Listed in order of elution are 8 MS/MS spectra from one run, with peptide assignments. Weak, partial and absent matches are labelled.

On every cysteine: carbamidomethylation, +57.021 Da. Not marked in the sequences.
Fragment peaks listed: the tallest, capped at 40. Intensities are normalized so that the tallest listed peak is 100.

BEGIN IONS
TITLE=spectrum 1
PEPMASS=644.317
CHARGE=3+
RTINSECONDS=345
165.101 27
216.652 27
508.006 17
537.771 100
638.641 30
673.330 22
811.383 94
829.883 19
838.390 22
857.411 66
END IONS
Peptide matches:
1. VRQQTEDASRSPENSAR 60%
2. something unlisted 40%
Peak identities:
537.771: y10++
857.411: b7
638.641: p-NH3+++
838.390: y15++
673.330: y6
829.883: y15-NH3++

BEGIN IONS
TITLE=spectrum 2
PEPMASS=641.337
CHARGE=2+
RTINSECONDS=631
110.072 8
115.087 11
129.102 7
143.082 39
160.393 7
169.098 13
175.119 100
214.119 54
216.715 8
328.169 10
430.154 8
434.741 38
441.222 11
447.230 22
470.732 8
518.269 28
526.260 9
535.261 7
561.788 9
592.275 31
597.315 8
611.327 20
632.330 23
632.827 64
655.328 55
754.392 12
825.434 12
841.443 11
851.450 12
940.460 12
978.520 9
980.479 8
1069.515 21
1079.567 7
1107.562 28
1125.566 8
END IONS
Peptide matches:
1. AAAAESALRHER 99%
Intensity explained: 61% | Cleavages seen: 7 of 11
Peak identities:
175.119: y1
632.827: p-NH3++
214.119: b3
143.082: b2
434.741: y7++
1107.562: b11
632.330: p-H2O++
851.450: y7-NH3
115.087: a2
841.443: b9
441.222: y3
561.788: y10-NH3++
526.260: y9-NH3++
978.520: b10
597.315: y4
110.072: imm H
980.479: y8-NH3
1079.567: a11

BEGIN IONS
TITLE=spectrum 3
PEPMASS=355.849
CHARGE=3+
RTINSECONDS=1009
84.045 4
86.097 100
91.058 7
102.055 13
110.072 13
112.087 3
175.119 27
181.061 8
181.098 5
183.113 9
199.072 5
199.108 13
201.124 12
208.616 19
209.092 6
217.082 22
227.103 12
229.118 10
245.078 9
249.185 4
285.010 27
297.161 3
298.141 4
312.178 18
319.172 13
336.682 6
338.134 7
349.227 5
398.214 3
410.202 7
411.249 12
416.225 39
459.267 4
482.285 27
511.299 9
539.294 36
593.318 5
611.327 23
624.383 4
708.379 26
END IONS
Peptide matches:
1. LDEPEAVHR 99%
Intensity explained: 62% | Cleavages seen: 7 of 8
Peak identities:
86.097: imm L/I
482.285: y4
175.119: y1
708.379: y6
611.327: y5
217.082: internal DE-CO
312.178: y2
102.055: imm E
110.072: imm H
199.108: internal EP-CO
201.124: a2
411.249: y3
227.103: internal EP
229.118: b2
245.078: internal DE
209.092: internal EP-H2O
593.318: y5-H2O
298.141: internal PEA
84.045: imm E-H2O
112.087: imm R-NH3
297.161: y5-H2O++

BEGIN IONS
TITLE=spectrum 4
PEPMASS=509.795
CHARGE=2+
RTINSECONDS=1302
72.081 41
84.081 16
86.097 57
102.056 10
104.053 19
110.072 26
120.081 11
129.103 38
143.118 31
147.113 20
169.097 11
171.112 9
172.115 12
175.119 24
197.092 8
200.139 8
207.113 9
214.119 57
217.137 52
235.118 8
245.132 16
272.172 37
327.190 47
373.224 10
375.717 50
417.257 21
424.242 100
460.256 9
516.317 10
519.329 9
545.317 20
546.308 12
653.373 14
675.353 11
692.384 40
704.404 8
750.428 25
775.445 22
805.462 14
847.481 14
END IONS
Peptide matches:
1. VNIFQGGRK 99%
Intensity explained: 38% | Cleavages seen: 6 of 8
Peak identities:
86.097: imm L/I
214.119: b2
72.081: imm V
692.384: y6
129.103: y1-H2O
417.257: y4
147.113: y1
545.317: y5
84.081: imm K-NH3
805.462: y7
675.353: y6-NH3
120.081: imm F
460.256: y8++
197.092: b2-NH3

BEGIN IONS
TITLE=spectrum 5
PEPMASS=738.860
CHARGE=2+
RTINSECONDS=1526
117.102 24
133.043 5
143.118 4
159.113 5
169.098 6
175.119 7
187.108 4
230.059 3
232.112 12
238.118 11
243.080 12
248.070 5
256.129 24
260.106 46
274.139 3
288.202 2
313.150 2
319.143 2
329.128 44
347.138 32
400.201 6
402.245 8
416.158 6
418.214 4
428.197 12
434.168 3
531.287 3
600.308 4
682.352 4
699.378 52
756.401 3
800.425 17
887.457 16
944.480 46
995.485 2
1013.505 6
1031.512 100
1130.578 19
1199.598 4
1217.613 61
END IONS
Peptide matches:
1. VCSVSGSTPAENIR 99%
Intensity explained: 88% | Cleavages seen: 11 of 13
Peak identities:
1031.512: y10
1217.613: y12
699.378: y6
260.106: b2
944.480: y9
329.128: b3-H2O
347.138: b3
256.129: internal SVS-H2O
1130.578: y11
800.425: y7
887.457: y8
428.197: b4-H2O
232.112: a2
402.245: y3
175.119: y1
1013.505: y10-H2O
169.098: internal PA
248.070: internal CS
133.043: imm C(cam)
159.113: internal SV-CO
600.308: y12-H2O++
1199.598: y12-H2O
682.352: y6-NH3
187.108: internal SV
274.139: internal SVS
230.059: internal CS-H2O
434.168: internal CSVS
531.287: y4
288.202: y2
319.143: a3

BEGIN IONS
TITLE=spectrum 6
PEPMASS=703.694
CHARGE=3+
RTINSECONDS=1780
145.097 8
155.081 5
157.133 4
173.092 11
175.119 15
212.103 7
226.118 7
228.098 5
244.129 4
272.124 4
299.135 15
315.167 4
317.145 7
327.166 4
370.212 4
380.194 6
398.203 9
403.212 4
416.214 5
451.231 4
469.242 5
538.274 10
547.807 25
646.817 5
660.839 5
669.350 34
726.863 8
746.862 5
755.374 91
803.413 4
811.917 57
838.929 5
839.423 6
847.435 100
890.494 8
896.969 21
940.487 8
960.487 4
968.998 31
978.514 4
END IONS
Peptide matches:
1. ATGSVALGDQDVSTLRPHER 99%
Intensity explained: 92% | Cleavages seen: 11 of 19
Peak identities:
847.435: y15++
755.374: y13++
811.917: y14++
669.350: y11++
968.998: y18++
547.807: y9++
896.969: y16++
175.119: y1
299.135: b4-H2O
173.092: b2
538.274: y4
398.203: b5-H2O
726.863: y12++
145.097: a2
890.494: y7-H2O
940.487: y17++
212.103: b3-H2O
226.118: internal GSV-H2O
317.145: b4
839.423: y15-NH3++ 13C
469.242: b6-H2O
746.862: y13-NH3++
660.839: y11-NH3++
838.929: y15-NH3++
155.081: b2-H2O
416.214: b5
960.487: y18-NH3++
978.514: y8-NH3
315.167: internal GSVA
244.129: internal GSV

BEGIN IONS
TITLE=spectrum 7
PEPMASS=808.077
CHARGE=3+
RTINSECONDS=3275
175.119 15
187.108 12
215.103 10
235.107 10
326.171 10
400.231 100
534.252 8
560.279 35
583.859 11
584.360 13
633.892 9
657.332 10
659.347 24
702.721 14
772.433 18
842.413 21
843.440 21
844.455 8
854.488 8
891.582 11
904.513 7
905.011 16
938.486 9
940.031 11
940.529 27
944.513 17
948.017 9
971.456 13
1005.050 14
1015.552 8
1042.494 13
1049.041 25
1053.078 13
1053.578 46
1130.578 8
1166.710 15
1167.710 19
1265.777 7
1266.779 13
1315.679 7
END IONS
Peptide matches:
1. YAVEAVTPLYGQDATALVGQAER 90%
Intensity explained: 22% | Cleavages seen: 9 of 22
Peak identities:
560.279: y5
659.347: y6
772.433: y7
944.513: b9
175.119: y1
235.107: b2
1130.578: y11
1015.552: y10
534.252: b5

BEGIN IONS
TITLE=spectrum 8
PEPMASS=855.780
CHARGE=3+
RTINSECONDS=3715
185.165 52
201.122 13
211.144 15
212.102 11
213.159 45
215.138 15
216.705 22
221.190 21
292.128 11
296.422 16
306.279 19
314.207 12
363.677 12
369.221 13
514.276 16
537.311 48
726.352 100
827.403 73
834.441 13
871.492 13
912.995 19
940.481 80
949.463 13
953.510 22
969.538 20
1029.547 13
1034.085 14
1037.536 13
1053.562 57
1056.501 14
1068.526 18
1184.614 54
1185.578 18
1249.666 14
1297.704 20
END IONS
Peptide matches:
1. VLTPAEASAEADIIMLLTPDTTHR 90%
Intensity explained: 58% | Cleavages seen: 9 of 23
Peak identities:
726.352: y6
940.481: y8
827.403: y7
1053.562: y9
1184.614: y10
185.165: a2
213.159: b2
1297.704: y11
514.276: y4
215.138: internal LT
314.207: b3
363.677: y6++

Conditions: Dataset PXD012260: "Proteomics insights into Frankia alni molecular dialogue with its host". Source species: Frankia alni ACN14a. Proteomic profiling of the nitrogen-fixing actinobacterium Frankia alni ACN14a to define proteins involved in its molecular dialogue with its actinorhizal plant host. The sample: strain: ACN14a. Digest: trypsin. These spectra were measured on Q Exactive.